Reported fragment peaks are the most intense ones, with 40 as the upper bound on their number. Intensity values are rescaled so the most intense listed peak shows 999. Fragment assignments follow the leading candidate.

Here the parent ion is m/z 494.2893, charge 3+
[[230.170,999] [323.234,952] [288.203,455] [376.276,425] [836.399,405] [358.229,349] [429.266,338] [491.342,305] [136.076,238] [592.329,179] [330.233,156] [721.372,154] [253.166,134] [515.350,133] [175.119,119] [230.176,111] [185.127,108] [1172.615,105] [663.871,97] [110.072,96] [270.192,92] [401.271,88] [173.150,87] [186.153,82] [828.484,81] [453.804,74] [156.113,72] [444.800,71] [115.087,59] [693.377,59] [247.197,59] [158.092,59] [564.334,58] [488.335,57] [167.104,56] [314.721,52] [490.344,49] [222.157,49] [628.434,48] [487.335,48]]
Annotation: Y immonium = 136.08 | tag ion = 230.17 | int LR = 270.19 | y3-NH3^2 = 314.72 | y3^2 = 323.23 | a1 = 330.23 | b1 = 358.23 | y1 = 376.28 | a2 = 401.27 | b2 = 429.27 | y2-NH3 = 515.35 | a3 = 564.33 | b3 = 592.33 | y3-NH3 = 628.43 | a4 = 693.38 | b4 = 721.37 | b5 = 836.40
Sequences that fit:
- [TMT6plex]-QAYEDLRK[TMT6plex], probability 0.99
Error: +0.6 ppm
Share of listed intensity explained: 66%
Backbone bonds with an ion: 6 of 7
Measured neutral mass: 1479.846 Da
Residues the ladder does not order: L6-R7

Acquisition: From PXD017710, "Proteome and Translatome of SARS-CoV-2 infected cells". Species: Homo sapiens. Sample details: run type: fraction series; material: cells; fraction: 3. Digestion of the proteins employed trypsin. Run on Q Exactive HF, fragmented with HCD.